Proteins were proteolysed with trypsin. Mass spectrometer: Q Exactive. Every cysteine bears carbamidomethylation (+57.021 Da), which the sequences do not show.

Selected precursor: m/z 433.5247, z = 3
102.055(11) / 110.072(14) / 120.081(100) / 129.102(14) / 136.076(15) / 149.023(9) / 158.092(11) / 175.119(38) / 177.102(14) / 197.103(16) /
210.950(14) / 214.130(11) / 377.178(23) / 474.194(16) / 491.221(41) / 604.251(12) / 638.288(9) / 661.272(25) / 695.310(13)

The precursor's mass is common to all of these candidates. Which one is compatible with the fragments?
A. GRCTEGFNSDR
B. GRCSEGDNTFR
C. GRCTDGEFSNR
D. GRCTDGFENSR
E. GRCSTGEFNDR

A
How many b and y ions match? 8 for A, 2 for B, 2 for C, 2 for D and 2 for E.

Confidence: 99%
What each peak is: 102.055 imm(E), 120.081 imm(F), 158.092 y1-NH3, 175.119 y1, 197.103 b2-NH3, 214.130 b2, 377.178 y3, 474.194 y4-NH3, 491.221 y4, 604.251 b5, 638.288 y5, 661.272 b6, 695.310 y6